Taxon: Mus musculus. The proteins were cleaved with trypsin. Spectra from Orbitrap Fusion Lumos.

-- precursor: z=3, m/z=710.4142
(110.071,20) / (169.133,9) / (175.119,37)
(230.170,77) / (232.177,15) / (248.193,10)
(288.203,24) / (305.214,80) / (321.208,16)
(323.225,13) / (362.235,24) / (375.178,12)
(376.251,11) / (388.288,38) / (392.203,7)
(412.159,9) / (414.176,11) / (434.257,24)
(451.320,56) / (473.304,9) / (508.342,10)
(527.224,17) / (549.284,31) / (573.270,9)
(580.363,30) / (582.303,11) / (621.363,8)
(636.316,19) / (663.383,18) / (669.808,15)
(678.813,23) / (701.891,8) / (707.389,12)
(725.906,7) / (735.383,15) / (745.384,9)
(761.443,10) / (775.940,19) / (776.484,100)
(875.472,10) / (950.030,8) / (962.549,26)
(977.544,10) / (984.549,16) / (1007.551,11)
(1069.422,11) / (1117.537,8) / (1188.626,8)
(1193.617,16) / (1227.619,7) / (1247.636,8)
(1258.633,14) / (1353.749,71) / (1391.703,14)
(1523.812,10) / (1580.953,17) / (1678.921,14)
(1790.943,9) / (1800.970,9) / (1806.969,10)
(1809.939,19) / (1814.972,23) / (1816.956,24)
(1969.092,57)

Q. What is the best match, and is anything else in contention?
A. [+304.2071]-EDSVK[+304.2071]GEPVEK[+304.2071] - almost certain

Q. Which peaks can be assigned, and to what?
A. 305.214 -> intact tag, 434.257 -> b1, 451.320 -> y1, 549.284 -> b2, 580.363 -> y2, 636.316 -> b3, 707.389 -> a4, 725.906 -> b8(2+), 735.383 -> b4, 776.484 -> y4, 962.549 -> y6, 1353.749 -> b7, 1580.953 -> y9, 1678.921 -> b10

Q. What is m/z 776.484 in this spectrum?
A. That's y4 at m/z 776.484, in other words the last 4 residues (PVEK), charge 1+.